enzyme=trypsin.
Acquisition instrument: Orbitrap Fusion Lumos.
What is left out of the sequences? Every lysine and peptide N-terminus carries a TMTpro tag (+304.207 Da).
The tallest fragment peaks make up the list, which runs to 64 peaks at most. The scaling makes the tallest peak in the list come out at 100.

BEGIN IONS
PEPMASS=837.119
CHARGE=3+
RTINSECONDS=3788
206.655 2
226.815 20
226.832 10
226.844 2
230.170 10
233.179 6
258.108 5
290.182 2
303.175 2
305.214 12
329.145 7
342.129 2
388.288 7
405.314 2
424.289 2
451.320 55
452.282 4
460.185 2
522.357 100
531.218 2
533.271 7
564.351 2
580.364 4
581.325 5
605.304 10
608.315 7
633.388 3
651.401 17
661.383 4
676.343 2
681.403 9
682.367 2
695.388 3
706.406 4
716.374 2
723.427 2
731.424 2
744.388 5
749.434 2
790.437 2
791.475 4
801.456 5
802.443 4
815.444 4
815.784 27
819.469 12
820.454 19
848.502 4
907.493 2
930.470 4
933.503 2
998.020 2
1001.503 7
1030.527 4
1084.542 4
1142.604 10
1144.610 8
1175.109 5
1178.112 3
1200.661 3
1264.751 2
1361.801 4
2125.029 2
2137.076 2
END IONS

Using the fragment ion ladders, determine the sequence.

The neutral mass is 2508.335 Da for the 3+ precursor at m/z 837.119.

Beginning at water plus a proton (19.018), read the y ions from the C-terminus:
y1 451.320: +432.302 = K(+304.21)
y2 580.364: +129.044 = E
y3 695.388: +115.024 = D
y5 1264.751: +569.363 = a gap consistent with H + K(+304.21)
y6 1361.801: +97.050 = P
How far from the last y ion to MH+? 1147.54 = residues not identified by this step

b ladder, starting at 1.007 for a proton, read from the N-terminus:
b1 452.282: +451.275 = F with the terminal +304.21
b2 581.325: +129.043 = E
b3 744.388: +163.063 = Y
b4 930.470: +186.082 = W
b5 1001.503: +71.033 = A

Between the cleavages of b 1001.503 and y 1361.801, by the precursor mass: 147.05 = M(+15.99)

What the steps support is FEYWAM(ox)P[569.363 Da]DEK; they leave the rest open.

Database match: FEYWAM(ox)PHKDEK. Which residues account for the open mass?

- HK(tmtpro): calculated 569.361, observed 569.363
Peptide mass: 2508.329 Da (calculated).

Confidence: 99%
Explained peaks: 305.214 = whole tag; 424.289 = a1; 451.320 = y1; 452.282 = b1; 564.351 = y4^2; 580.364 = y2; 581.325 = b2; 681.403 = y6^2; 695.388 = y3; 744.388 = b3; 790.437 = y8^2; 815.784 = prec-CH4SO^3; 930.470 = b4; 1001.503 = b5; 1084.542 = b6-CH4SO; 1264.751 = y5; 1361.801 = y6